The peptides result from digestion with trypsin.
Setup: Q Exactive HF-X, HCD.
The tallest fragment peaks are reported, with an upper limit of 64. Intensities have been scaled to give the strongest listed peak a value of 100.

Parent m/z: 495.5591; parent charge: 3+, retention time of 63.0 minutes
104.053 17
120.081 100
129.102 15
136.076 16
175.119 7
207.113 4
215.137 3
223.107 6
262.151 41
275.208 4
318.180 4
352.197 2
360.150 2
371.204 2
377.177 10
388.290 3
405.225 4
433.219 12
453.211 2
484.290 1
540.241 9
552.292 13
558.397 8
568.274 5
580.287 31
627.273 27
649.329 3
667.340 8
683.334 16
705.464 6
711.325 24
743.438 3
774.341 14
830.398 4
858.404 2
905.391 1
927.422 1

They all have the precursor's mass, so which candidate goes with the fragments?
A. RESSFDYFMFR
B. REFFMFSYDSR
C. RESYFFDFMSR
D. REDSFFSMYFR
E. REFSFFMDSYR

The answer is B, REFFMFSYDSR.

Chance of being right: 99%
Peak identities: [(104.053, "immonium M"), (120.081, "immonium F"), (136.076, "immonium Y"), (175.119, "y1+"), (262.151, "y2+"), (360.150, "y3-NH3+"), (377.177, "y3+"), (405.225, "a3+"), (433.219, "b3+"), (540.241, "y4+"), (552.292, "a4+"), (580.287, "b4+"), (627.273, "y5+"), (683.334, "a5+"), (711.325, "b5+"), (774.341, "y6+"), (927.422, "b7-H2O+")]
Looks chimeric with: TIHTDVLFGLLKK (3+), giving b2+ 215.137, y2+ 275.208, b3+ 352.197, y3+ 388.290, y5+ 558.397, b5+ 568.274, b6+ 667.340, y6+ 705.464